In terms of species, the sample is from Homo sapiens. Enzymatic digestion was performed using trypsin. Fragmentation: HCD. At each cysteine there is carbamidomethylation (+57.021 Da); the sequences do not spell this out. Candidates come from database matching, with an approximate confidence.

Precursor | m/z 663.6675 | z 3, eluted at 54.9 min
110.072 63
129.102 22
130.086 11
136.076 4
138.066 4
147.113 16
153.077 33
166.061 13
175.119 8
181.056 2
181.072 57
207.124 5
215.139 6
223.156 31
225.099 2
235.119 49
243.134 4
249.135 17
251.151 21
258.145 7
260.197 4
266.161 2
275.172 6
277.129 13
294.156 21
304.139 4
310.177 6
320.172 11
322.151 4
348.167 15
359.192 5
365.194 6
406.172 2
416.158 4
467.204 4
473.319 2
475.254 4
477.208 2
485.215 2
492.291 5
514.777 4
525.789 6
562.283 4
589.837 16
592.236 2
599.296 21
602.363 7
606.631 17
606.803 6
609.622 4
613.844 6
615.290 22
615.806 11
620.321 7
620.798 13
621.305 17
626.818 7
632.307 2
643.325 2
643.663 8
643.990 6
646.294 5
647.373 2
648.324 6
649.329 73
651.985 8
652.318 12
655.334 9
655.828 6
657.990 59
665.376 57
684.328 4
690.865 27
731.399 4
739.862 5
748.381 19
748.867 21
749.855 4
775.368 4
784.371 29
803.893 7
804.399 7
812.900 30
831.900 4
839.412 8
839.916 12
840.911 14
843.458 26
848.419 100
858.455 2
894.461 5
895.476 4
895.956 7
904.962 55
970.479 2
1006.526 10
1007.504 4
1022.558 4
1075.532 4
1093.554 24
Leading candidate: [Carbamyl]-HIAEDSDRKYEEVARK
Estimated confidence: confident
Mods: carbamylation on the N-terminus | Formula: C83H133N27O30 | Monoisotopic mass: 1987.9712 Da | Intensity explained: 44% | Bonds covered: 12 of 15 | Source protein: Tropomyosin beta chain (TPM2, P07951) | Protein's organism: Homo sapiens | Measured neutral mass: 1987.981 Da
Explained peaks:
848.419 → y14^2+
110.072 → imm(H)
657.990 → precursor-NH3^3+
181.072 → b1
904.962 → y15^2+
153.077 → a1
812.900 → y13^2+
690.865 → y11^2+
129.102 → y1-H2O
294.156 → b2
748.381 → y12^2+
147.113 → y1
589.837 → y9^2+
839.916 → y14-H2O^2+ M+1
130.086 → y1-NH3
839.412 → y14-H2O^2+
804.399 → y13-H2O^2+ M+1
895.956 → y15-H2O^2+
602.363 → y5
803.893 → y13-H2O^2+
365.194 → b3
894.461 → y7
739.862 → y12-NH3^2+
136.076 → imm(Y)
731.399 → y6
1022.558 → y8
266.161 → a2
473.319 → y4